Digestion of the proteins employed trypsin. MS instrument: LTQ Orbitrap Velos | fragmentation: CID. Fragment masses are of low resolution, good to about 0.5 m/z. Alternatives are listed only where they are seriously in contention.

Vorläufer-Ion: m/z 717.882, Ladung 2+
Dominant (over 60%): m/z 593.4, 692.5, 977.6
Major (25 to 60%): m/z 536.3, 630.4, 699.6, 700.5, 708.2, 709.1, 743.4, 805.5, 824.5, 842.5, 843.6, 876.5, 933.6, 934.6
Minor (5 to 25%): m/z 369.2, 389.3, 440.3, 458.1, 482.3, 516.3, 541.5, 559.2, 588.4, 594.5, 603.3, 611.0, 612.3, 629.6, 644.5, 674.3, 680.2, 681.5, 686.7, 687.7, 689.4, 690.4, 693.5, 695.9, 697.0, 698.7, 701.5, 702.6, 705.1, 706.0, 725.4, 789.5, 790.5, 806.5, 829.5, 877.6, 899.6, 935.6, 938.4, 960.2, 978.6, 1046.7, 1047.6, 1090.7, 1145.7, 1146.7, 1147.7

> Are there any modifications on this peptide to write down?
No reportable modification.

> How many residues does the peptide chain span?
Residues: 14.

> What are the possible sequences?
ATGDITAIVGFVDR
Match confidence: 99%
Other possibilities: none found

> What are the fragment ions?
389.3 y_3, 440.3 b_5-H2O, 458.1 b_5, 536.3 y_4, 559.2 b_6, 593.4 y_5, 594.5 y_5 M+1, 603.3 y_11^2, 612.3 b_7-H2O, 630.4 b_7, 692.5 y_6, 693.5 y_6 M+1, 709.1 precursor-H2O^2, 725.4 b_8-H2O, 743.4 b_8, 805.5 y_7, 806.5 y_7 M+1, 824.5 b_9-H2O, 842.5 b_9, 843.6 b_9 M+1, 876.5 y_8, 877.6 y_8 M+1, 899.6 b_10, 977.6 y_9, 978.6 y_9 M+1, 1046.7 b_11, 1047.6 b_11 M+1, 1090.7 y_10, 1145.7 b_12

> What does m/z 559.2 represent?
The peak at m/z 559.2 comes from b_6, that is, the first 6 residues (ATGDIT), charge 1+.